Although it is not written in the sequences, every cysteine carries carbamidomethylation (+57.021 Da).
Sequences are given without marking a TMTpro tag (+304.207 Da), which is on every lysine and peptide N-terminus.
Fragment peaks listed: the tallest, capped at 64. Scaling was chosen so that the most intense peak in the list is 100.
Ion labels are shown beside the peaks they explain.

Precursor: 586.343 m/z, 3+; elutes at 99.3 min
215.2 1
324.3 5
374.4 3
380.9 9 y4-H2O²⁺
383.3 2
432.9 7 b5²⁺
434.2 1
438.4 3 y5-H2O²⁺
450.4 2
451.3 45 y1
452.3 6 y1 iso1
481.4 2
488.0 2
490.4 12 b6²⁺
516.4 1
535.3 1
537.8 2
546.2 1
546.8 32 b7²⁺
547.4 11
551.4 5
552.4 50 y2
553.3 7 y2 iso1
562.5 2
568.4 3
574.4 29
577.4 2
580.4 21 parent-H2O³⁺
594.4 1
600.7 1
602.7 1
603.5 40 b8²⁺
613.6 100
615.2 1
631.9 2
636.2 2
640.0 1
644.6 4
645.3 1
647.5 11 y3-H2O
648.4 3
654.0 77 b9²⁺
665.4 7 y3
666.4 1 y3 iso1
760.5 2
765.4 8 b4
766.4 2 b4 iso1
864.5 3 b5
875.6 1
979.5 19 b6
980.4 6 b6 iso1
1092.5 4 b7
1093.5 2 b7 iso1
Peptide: ETTEVDLLTK, probability 0.99
Modifications: only the fixed ones
Intensity explained: 66%
Bonds covered: 6 of 9
Protein: ATP-binding cassette sub-family F member 2 (ABCF2, Q9UG63)
Organism: Homo sapiens
Stretches of unproven order: E1-E4

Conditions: Derived from Homo sapiens. Experimental condition: strain: HEK293; material: streptavidin pulldown of cell lysate; extract: biotinylated proteins (BASU proximity labelling, streptavidin enrichment); mixed conditions: ZIKV sfRNA-BoxB or control RNA motif, Zika virus or mock infection. The peptides result from digestion with trypsin. Instrument: Q Exactive HF; fragmentation: CID. Expect fragment mass errors of up to 0.5 m/z.